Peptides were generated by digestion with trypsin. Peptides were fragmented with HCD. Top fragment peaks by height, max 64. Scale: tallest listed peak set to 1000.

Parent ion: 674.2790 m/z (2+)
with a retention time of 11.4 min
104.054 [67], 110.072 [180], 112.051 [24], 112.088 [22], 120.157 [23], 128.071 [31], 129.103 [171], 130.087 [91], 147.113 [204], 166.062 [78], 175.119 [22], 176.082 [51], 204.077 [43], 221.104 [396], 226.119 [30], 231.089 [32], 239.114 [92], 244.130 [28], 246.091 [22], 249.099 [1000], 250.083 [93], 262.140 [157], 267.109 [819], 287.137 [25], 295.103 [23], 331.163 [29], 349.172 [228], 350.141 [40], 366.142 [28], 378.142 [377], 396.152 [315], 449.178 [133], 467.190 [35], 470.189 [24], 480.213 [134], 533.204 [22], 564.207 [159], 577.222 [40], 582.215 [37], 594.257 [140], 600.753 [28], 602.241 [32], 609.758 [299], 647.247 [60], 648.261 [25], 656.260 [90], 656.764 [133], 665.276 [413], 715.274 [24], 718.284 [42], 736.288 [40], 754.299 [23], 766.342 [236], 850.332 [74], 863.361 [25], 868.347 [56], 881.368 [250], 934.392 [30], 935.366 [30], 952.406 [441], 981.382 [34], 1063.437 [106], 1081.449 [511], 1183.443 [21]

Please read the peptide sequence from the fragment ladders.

The precursor's neutral mass is 1346.543 Da, given m/z 674.2790 and charge 2+.

y ladder, read from the C-terminal end, beginning with water plus a proton (19.018):
y1 147.113: +128.095 = K
y2 262.140: +115.027 = D
y3 349.172: +87.032 = S
y4 480.213: +131.041 = M
y5 594.257: +114.044 = N
y7 766.342: +172.085 = maybe A + T; order not shown
y8 881.368: +115.026 = D
y9 952.406: +71.038 = A
y10 1081.449: +129.043 = E
Interval from the last y ion to the full peptide (MH+): 266.10 = maybe E + H; order not shown

In the b series, reading runs from the N-terminus and begins at a proton (1.007):
b2 267.109: +266.102 = maybe E + H; order not shown
b3 396.152: +129.043 = E
b4 467.190: +71.038 = A
b5 582.215: +115.025 = D
b7 754.299: +172.084 = maybe A + T; order not shown
b8 868.347: +114.048 = N

Result: [266.102 Da]EAD[172.084 Da]NMSDK, incomplete where a mass is shown.

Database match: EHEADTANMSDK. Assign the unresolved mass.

The gap of 266.102 is EH, calculated 266.102.
The gap of 172.084 is TA, calculated 172.085.
Peptide mass: 1346.541 Da (calculated).

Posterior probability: 0.99
Annotation: [(104.054, "Imm-M"), (110.072, "Imm-H"), (129.103, "y1-H2O+"), (130.087, "y1-NH3+"), (147.113, "y1+"), (239.114, "a2+"), (244.130, "y2-H2O+"), (246.091, "internal NM"), (249.099, "b2-H2O+"), (262.140, "y2+"), (267.109, "b2+"), (287.137, "internal TAN"), (331.163, "y3-H2O+"), (349.172, "y3+"), (378.142, "b3-H2O+"), (396.152, "b3+"), (449.178, "b4-H2O+"), (467.190, "b4+"), (480.213, "y4+"), (564.207, "b5-H2O+"), (582.215, "b5+"), (594.257, "y5+"), (600.753, "y11-H2O++"), (609.758, "y11++"), (648.261, "y6-NH3+"), (665.276, "prec-H2O++"), (736.288, "b7-H2O+"), (754.299, "b7+"), (766.342, "y7+"), (850.332, "b8-H2O+"), (863.361, "y8-H2O+"), (868.347, "b8+"), (881.368, "y8+"), (934.392, "y9-H2O+"), (952.406, "y9+"), (981.382, "b9-H2O+"), (1063.437, "y10-H2O+"), (1081.449, "y10+"), (1183.443, "b11-H2O+")]